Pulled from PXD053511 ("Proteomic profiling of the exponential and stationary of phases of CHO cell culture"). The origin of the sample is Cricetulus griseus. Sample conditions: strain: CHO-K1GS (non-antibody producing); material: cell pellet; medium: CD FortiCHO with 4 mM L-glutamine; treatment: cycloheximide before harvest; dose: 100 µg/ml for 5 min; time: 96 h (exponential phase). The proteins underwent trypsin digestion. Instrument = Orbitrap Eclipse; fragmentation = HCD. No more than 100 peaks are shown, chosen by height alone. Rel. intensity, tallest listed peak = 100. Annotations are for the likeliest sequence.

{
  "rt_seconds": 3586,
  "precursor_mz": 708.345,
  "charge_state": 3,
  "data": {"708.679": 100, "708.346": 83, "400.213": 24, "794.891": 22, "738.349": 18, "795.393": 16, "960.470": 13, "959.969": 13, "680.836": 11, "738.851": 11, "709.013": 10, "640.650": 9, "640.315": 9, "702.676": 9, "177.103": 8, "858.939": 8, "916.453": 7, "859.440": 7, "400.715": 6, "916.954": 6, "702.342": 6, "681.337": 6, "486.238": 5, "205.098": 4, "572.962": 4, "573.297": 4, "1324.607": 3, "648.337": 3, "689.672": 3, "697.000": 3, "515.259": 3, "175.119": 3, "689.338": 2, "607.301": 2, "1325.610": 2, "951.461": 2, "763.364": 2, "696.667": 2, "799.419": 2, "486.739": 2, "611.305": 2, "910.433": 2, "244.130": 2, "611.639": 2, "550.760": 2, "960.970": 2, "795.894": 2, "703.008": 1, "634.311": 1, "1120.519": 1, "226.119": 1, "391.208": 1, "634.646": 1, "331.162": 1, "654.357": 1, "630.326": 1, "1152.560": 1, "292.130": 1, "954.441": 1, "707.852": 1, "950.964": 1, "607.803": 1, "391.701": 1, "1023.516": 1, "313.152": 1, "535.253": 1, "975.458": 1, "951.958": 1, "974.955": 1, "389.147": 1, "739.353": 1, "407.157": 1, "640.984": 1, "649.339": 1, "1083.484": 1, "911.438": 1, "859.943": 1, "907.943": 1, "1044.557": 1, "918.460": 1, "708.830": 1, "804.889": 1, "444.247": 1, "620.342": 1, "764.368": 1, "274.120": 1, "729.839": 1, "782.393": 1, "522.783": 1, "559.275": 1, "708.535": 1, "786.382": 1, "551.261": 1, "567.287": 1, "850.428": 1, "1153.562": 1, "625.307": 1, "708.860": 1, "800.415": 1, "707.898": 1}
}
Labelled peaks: 175.12 is y1 | 515.26 is y4 | 799.42 is y6 | 400.21 is y6 2+ | 486.24 is y8 2+ | 550.76 is y9 2+ | 607.30 is y10 2+ | 680.84 is y11 2+ | 738.35 is y12 2+ | 794.89 is y13 2+ | 858.94 is y14 2+ | 916.45 is y15 2+ | 611.31 is y15 3+ | 959.97 is y16 2+ | 640.32 is y16 3+ | 689.34 is y17 3+ | 205.10 is b2 | 292.13 is b3 | 407.16 is b4 | 535.25 is b5 | 648.34 is b6 | 763.36 is b7 | 910.43 is b8 | 1023.52 is b9 | 1152.56 is b10 | 1324.61 is b12 | 804.89 is b14 2+ | 974.96 is b17 2+ | 782.39 is y6-NH3 | 391.21 is y6-H2O 2+ | 391.70 is y6-NH3 2+ | 954.44 is y8-NH3 | 1083.48 is y9-NH3 | 729.84 is y12-NH3 2+ | 786.38 is y13-NH3 2+ | 850.43 is y14-NH3 2+ | 907.94 is y15-NH3 2+ | 950.96 is y16-H2O 2+ | 951.46 is y16-NH3 2+ | 274.12 is b3-H2O | 389.15 is b4-H2O | 630.33 is b6-H2O | 177.10 is a2 | 620.34 is a6 | 702.34 is parent-H2O 3+ | 702.68 is parent-NH3 3+ | 708.35 is parent 3+ | 244.13 is internal-DK | 313.15 is internal-SDK-H2O | 331.16 is internal-SDK | 444.25 is internal-SDKL | 400.72 is y6 2+ 13C | 486.74 is y8 2+ 13C | 551.26 is y9 2+ 13C | 607.80 is y10 2+ 13C | 611.64 is y15 3+ 13C | 640.65 is y16 3+ 13C | 640.98 is y16 3+ 13C2 | 649.34 is b6 13C | 681.34 is y11 2+ 13C | 689.67 is y17 3+ 13C | 703.01 is parent-NH3 3+ 13C | 708.68 is parent 3+ 13C | 709.01 is parent 3+ 13C2 | 738.85 is y12 2+ 13C | 739.35 is y12 2+ 13C2 | 764.37 is b7 13C | 795.39 is y13 2+ 13C | 795.89 is y13 2+ 13C2 | 800.42 is y6 13C | 859.44 is y14 2+ 13C | 859.94 is y14 2+ 13C2 | 911.44 is b8 13C | 916.95 is y15 2+ 13C | 951.96 is y16-NH3 2+ 13C | 960.47 is y16 2+ 13C | 960.97 is y16 2+ 13C2 | 975.46 is b17 2+ 13C | 1153.56 is b10 13C | 1325.61 is b12 13C
Peptide call: GFSDKLDFLEGDQRPNER - confident
Chemical formula: C91H139N27O32
Monoisotopic mass: 2122.0079 Da
Share of listed intensity explained: 95%
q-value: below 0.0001
From protein: EBNA1 binding protein 2 (Ebna1bp2, G3HFH8)
Position in protein: 205-222
Taxon: Cricetulus griseus
Observed mass: 2122.013 Da
Residues the ladder does not order: G11-D12, Q13-R14, P15-E17